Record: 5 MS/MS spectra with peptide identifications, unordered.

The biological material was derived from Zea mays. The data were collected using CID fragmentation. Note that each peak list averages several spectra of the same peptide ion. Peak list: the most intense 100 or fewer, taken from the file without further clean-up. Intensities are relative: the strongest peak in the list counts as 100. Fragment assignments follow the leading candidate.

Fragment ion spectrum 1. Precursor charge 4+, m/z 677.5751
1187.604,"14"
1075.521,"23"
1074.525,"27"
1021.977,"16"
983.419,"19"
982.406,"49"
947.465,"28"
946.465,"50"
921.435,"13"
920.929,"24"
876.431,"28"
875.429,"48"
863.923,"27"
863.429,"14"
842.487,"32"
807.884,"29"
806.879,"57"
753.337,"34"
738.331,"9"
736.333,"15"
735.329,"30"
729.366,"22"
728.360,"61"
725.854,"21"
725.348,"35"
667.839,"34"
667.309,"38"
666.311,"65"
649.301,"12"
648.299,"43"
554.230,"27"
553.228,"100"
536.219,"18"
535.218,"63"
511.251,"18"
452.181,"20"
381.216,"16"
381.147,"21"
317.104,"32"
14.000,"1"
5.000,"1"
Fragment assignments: 381.216 [y3 +HPK] | 728.360 [y6 +FAE] | 875.429 [y7 +F] | 946.465 [y8 +A] | 1074.525 [y9 +Q] | 1187.604 [y10 +L] | 667.839 [y11++ +F] | 725.348 [y12++ +D] | 806.879 [y13++ +Y] | 863.429 [y14++ +L] | 920.929 [y15++ +D] | 381.147 [b3 +HNE] | 452.181 [b4 +A] | 553.228 [b5 +T] | 666.311 [b6 +I] | 753.337 [b7 +S] | 982.406 [b9 +ND] | 535.218 [b5-H2O] | 648.299 [b6-H2O] | 735.329 [b7-H2O] | 317.104 [int(SND)] | 536.219 [b5-H2O 13C] | 554.230 [b5 13C] | 649.301 [b6-H2O 13C] | 667.309 [b6 13C] | 725.854 [y12++ 13C] | 729.366 [y6 13C] | 736.333 [b7-H2O 13C] | 863.923 [y14++ 13C] | 876.431 [y7 13C] | 921.435 [y15++ 13C] | 947.465 [y8 13C] | 983.419 [b9 13C] | 1075.521 [y9 13C]
Putative peptide: HNEATISNDLYDFLQAFFAEHPK, 0.99

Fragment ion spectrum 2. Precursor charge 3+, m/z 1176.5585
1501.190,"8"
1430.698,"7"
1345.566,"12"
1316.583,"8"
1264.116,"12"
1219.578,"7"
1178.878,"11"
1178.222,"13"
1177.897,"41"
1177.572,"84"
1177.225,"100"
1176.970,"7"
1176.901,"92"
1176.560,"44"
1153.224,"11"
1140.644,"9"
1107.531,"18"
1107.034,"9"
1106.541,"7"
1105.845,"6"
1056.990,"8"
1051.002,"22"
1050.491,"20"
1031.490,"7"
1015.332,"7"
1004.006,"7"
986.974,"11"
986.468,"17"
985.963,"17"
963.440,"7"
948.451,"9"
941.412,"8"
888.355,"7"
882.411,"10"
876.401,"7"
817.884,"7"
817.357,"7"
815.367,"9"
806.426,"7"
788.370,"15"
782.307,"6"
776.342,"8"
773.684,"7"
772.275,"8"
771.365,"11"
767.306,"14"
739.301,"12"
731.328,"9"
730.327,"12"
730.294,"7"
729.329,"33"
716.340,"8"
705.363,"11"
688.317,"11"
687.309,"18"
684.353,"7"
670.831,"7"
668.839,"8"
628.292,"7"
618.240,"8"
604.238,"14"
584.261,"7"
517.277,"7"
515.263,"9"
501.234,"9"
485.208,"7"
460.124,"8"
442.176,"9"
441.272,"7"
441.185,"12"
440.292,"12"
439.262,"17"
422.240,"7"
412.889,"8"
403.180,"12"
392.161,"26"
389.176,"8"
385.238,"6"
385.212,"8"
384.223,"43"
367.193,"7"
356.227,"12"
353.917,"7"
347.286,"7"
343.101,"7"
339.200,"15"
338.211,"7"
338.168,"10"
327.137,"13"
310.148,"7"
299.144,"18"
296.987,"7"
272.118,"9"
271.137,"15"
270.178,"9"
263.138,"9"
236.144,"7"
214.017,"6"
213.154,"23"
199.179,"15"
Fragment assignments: 338.168 [y3 +YVG] | 501.234 [y4 +Y] | 729.329 [y6 +PM] | 941.412 [y8 +PD] | 985.963 [y17++] | 1106.541 [y20++ +IGA] | 1264.116 [y23++ +SDL] | 1105.845 [y30+++] | 213.154 [b2 +IV] | 270.178 [b3 +G] | 384.223 [b4 +N] | 515.263 [b5 +M] | 687.309 [b7 +GD] | 815.367 [b8 +Q] | 1316.583 [b12] | 367.193 [b4-NH3] | 356.227 [a4] | 1176.560 [prec+++] | 271.137 [int(VGN)] | 339.200 [int(IGAP)] | 392.161 [int(PMY)] | 441.185 [int(PDPM)] | 604.238 [int(PDPMY)] | 767.306 [int(PDPMYY)] | 688.317 [b7 13C] | 730.327 [y6 13C] | 731.328 [y6 13C2] | 986.468 [y17++ 13C] | 986.974 [y17++ 13C2] | 1107.034 [y20++ 13C] | 1107.531 [y20++ 13C2] | 1176.901 [prec+++ 13C] | 1177.225 [prec+++ 13C2] | 1177.572 [prec+++ 13C3]
Putative peptide: IVGNMGDQWSDLIGAPEGDRTFKVPDPMYYVG, 0.90

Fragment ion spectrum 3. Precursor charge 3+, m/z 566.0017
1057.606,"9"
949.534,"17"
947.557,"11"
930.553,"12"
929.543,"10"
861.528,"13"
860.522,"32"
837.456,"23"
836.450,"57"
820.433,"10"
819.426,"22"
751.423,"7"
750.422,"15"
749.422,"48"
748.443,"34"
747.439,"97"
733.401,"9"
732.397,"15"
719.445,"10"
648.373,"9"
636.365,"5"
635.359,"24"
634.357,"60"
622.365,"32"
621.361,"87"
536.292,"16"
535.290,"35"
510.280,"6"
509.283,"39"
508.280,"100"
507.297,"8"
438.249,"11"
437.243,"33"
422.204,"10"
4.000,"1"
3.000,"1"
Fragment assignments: 437.243 [y3 +VYR] | 508.280 [y4 +A] | 621.361 [y5 +L] | 749.422 [y6 +Q] | 836.450 [y7 +S] | 949.534 [y8 +L] | 422.204 [b4] | 535.290 [b5 +I] | 634.357 [b6 +V] | 747.439 [b7 +L] | 860.522 [b8 +L] | 947.557 [b9 +S] | 732.397 [y6-NH3] | 819.426 [y7-NH3] | 929.543 [b9-H2O] | 1057.606 [b10-H2O] | 507.297 [a5] | 719.445 [a7] | 438.249 [y3 13C] | 509.283 [y4 13C] | 510.280 [y4 13C2] | 536.292 [b5 13C] | 622.365 [y5 13C] | 635.359 [b6 13C] | 636.365 [b6 13C2] | 733.401 [y6-NH3 13C] | 748.443 [b7 13C] | 750.422 [y6 13C] | 751.423 [y6 13C2] | 820.433 [y7-NH3 13C] | 837.456 [y7 13C] | 861.528 [b8 13C] | 930.553 [b9-H2O 13C]
Putative peptide: GVQHIVLLSQLAVYR, 0.99

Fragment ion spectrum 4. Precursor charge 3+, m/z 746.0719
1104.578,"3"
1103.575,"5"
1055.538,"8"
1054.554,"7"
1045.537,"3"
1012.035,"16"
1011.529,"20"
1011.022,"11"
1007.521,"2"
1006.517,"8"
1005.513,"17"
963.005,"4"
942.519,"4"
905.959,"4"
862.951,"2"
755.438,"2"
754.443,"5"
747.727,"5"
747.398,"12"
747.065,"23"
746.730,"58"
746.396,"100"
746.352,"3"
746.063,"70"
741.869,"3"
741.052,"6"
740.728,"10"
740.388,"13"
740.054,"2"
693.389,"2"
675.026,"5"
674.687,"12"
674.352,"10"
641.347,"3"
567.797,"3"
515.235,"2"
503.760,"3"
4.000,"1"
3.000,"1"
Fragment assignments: 1005.513 [y9] | 741.869 [y12++ +WYK] | 905.959 [y15++ +SQL] | 1011.022 [y17++ +PL] | 674.352 [y17+++] | 1054.554 [y18++ +S] | 641.347 [b6] | 754.443 [b7 +L] | 1103.575 [b9 +WY] | 1045.537 [b18++] | 740.054 [prec-H2O+++] | 740.388 [prec-NH3+++] | 746.063 [prec+++] | 674.687 [y17+++ 13C] | 675.026 [y17+++ 13C2] | 740.728 [prec-NH3+++ 13C] | 741.052 [prec-NH3+++ 13C2] | 746.396 [prec+++ 13C] | 746.730 [prec+++ 13C2] | 747.065 [prec+++ 13C3] | 755.438 [b7 13C] | 1006.517 [y9 13C] | 1007.521 [y9 13C2] | 1011.529 [y17++ 13C] | 1012.035 [y17++ 13C2] | 1104.578 [b9 13C]
Putative peptide: KSPLSQLWYKPDTLFSTPK, 0.90

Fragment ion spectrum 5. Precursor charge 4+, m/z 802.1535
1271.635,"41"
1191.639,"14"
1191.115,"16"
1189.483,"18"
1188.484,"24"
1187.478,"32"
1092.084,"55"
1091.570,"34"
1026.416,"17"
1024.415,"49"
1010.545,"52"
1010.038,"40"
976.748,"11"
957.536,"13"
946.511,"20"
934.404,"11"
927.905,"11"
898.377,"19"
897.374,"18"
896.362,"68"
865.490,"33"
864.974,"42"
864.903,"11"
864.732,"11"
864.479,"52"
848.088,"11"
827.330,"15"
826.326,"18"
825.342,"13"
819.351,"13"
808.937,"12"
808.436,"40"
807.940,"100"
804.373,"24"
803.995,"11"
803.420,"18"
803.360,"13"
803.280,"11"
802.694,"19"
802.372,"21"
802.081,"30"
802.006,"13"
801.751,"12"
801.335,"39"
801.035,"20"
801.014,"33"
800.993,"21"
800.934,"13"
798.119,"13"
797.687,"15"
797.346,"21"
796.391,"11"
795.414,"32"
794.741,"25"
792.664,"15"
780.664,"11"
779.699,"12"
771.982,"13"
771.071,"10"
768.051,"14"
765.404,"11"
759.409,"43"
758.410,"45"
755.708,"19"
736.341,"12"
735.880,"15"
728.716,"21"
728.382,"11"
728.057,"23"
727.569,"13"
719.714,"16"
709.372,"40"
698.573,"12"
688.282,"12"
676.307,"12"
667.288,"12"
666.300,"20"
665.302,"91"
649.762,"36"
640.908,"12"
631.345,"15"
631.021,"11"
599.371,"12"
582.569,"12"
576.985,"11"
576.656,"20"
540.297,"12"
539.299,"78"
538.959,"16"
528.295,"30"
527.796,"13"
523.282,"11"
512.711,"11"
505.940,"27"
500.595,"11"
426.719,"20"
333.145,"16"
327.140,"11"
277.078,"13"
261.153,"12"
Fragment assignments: 261.153 [y2 +NK] | 665.302 [y5 +PFC(+57.02)] | 333.145 [y5++] | 825.342 [y6 +C(+57.02)] | 896.362 [y7 +A] | 1024.415 [y8 +Q] | 512.711 [y8++] | 1187.478 [y9 +Y] | 539.299 [b9++] | 758.410 [b13++] | 505.940 [b13+++] | 807.940 [b14++ +V] | 538.959 [b14+++] | 864.479 [b15++ +L] | 576.656 [b15+++] | 631.021 [b16+++ +Y] | 1010.038 [b17++ +Q] | 1091.570 [b18++ +Y] | 728.057 [b18+++] | 1191.115 [b20++ +QA] | 649.762 [y10-NH3++] | 946.511 [b8-H2O] | 576.985 [b15+++ 13C] | 631.345 [b16+++ 13C] | 666.300 [y5 13C] | 728.382 [b18+++ 13C] | 728.716 [b18+++ 13C2] | 808.436 [b14++ 13C] | 808.937 [b14++ 13C2] | 864.974 [b15++ 13C] | 865.490 [b15++ 13C2] | 897.374 [y7 13C] | 898.377 [y7 13C2] | 1010.545 [b17++ 13C] | 1092.084 [b18++ 13C] | 1188.484 [y9 13C] | 1189.483 [y9 13C2]
Putative peptide: KERPQPDLLPQNVVLYQYQAC(+57.02)PFC(+57.02)NK, 0.90